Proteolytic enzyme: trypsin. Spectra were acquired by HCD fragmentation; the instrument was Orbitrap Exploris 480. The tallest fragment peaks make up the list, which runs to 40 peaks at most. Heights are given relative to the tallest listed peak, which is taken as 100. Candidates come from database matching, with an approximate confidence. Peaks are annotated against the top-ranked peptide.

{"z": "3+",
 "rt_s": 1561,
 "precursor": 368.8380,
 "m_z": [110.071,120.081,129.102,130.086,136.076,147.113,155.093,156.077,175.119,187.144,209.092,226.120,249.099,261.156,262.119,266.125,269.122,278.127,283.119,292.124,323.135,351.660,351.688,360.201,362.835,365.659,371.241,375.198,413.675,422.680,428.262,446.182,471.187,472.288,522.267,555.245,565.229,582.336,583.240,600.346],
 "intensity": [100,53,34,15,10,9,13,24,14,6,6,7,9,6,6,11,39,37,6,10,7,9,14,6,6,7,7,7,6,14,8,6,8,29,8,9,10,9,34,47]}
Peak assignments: 147.113: y1 +K, 261.156: y2 +N, 375.198: y3 +N, 522.267: y4 +F, 446.182: b3 +ERC[+57.0215], 583.240: b4 +H, 292.124: b4^2+, 365.659: b5^2+ +F, 422.680: b6^2+ +N, 129.102: y1-H2O, 130.086: y1-NH3, 269.122: b2-NH3, 565.229: b4-H2O, 283.119: b4-H2O^2+, 413.675: b6-H2O^2+, 471.187: b7-NH3^2+, 555.245: a4, 362.835: prec-H2O^3+, 262.119: internal FN, 110.071: imm H, 120.081: imm F
Sequences that fit:
1. ERC[+57.0215]HFNNK | 99%
Modifications: carbamidomethylation on C3
Chemical formula: C45H69N17O14S
Monoisotopic mass: 1103.4931 Da
Error: -0.8 ppm
Share of listed intensity explained: 59%
Bonds covered: 5 of 7
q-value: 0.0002
Order not fixed by the main ion series: E1-C3